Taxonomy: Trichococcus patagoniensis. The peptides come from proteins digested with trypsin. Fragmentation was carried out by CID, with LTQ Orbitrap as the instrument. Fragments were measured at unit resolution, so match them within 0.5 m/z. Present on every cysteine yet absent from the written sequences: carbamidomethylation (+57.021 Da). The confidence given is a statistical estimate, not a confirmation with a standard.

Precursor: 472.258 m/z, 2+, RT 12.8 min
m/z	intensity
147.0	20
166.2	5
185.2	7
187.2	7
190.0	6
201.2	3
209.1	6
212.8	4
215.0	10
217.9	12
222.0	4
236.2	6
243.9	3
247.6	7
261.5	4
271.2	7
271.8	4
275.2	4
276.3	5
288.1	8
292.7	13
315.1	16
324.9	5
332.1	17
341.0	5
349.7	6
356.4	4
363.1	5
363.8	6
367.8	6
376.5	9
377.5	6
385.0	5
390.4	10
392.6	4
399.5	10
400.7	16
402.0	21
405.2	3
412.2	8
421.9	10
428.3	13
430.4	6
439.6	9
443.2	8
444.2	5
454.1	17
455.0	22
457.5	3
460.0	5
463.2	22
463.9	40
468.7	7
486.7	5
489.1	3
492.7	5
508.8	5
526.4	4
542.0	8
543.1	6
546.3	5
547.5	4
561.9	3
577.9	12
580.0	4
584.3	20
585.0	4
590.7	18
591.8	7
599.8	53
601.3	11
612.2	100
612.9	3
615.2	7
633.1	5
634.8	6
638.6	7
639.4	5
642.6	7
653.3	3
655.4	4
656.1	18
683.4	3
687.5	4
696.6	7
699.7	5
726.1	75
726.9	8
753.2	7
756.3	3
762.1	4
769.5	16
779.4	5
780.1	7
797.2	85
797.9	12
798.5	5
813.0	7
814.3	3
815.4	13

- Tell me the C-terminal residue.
  K (lysine).

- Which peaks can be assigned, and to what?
  y1 +K (147.0); y2 +A (217.9); y3 +N (332.1); y6 +NPI (656.1); b3 +MRN (402.0); b5 +PI (612.2); b6 +N (726.1); b7 +A (797.2); y3-NH3 (315.1); b3-NH3 (385.0); prec-H2O 2+ (463.2)

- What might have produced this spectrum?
    MRNPINAK 85%

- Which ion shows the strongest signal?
  The peak at m/z 612.2 is b5: the first 5 residues (MRNPI), charge 1+.

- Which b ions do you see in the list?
  b3, b5, b6 and b7.

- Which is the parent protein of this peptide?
  Aminotransferase (C8U37_103100, A0A2T5IPG3), residues 1 to 8.